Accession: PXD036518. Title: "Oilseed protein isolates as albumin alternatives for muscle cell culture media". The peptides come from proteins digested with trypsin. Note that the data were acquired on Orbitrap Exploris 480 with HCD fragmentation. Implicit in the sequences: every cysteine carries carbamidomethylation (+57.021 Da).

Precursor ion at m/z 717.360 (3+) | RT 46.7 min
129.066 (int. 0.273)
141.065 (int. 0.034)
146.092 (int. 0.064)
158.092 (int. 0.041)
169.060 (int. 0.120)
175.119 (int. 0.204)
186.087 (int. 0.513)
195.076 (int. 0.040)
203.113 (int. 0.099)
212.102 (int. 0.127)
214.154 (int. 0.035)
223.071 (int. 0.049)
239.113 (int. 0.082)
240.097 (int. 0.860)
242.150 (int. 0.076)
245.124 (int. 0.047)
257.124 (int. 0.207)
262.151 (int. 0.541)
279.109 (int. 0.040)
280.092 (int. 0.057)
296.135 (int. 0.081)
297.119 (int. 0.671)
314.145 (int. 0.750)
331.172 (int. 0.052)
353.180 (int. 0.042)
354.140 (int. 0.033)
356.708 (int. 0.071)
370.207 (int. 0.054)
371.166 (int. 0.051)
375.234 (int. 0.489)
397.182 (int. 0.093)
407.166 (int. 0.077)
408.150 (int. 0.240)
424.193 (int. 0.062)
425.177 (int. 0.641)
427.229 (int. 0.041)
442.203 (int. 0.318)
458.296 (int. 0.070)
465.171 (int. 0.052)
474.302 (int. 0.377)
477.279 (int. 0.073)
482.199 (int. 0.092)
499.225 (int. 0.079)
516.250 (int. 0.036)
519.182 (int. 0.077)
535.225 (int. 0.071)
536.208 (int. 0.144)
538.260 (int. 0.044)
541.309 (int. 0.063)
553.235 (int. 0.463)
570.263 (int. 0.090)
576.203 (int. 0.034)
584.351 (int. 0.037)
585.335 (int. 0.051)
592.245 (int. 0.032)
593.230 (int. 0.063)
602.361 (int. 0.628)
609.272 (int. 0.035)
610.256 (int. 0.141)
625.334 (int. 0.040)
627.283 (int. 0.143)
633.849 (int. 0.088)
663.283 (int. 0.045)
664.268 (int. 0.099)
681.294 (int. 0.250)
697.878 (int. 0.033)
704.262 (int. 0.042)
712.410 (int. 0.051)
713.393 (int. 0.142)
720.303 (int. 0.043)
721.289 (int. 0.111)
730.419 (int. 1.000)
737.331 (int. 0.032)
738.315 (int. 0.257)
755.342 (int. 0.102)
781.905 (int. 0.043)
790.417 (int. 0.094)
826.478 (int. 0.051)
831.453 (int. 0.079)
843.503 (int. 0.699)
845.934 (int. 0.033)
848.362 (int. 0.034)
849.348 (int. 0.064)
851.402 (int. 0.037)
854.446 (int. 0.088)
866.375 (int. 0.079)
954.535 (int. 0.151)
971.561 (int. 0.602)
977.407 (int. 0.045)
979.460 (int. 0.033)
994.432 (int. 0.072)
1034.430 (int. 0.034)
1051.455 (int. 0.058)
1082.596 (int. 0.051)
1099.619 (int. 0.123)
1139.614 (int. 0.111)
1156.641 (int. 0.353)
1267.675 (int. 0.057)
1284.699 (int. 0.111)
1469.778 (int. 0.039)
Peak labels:
175.119: y1
262.151: y2
375.234: y3
474.302: y4
602.361: y5
730.419: y6
843.503: y7
971.561: y8
1099.619: y9
1156.641: y10
1284.699: y11
1469.778: y13
240.097: b2
297.119: b3
425.177: b4
553.235: b5
681.294: b6
738.315: b7
866.375: b8
994.432: b9
1051.455: b10
158.092: y1-NH3
245.124: y2-NH3
584.351: y5-H2O
585.335: y5-NH3
712.410: y6-H2O
713.393: y6-NH3
356.708: y6-H2O^2
826.478: y7-NH3
954.535: y8-NH3
477.279: y8-H2O^2
1082.596: y9-NH3
541.309: y9-H2O^2
1139.614: y10-NH3
1267.675: y11-NH3
633.849: y11-H2O^2
697.878: y12-H2O^2
790.417: y14-H2O^2
854.446: y15-H2O^2
223.071: b2-NH3
279.109: b3-H2O
280.092: b3-NH3
407.166: b4-H2O
408.150: b4-NH3
535.225: b5-H2O
536.208: b5-NH3
663.283: b6-H2O
664.268: b6-NH3
720.303: b7-H2O
721.289: b7-NH3
848.362: b8-H2O
849.348: b8-NH3
977.407: b9-NH3
1034.430: b10-NH3
212.102: a2
397.182: a4
186.087: internal-QG
214.154: internal-QL-CO
242.150: internal-QL
257.124: internal-QQ
314.145: internal-QGQ
370.207: internal-QQL
371.166: internal-GQQG
427.229: internal-GQQL
442.203: internal-QGQQ
Interpretation: [-17.0265]-QQGQQQGQQGQQLQQVISR - 99%
Share of listed intensity explained: 85%
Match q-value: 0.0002
Measured neutral mass: 2149.058 Da
Order not shown by the fragments: Q1-Q2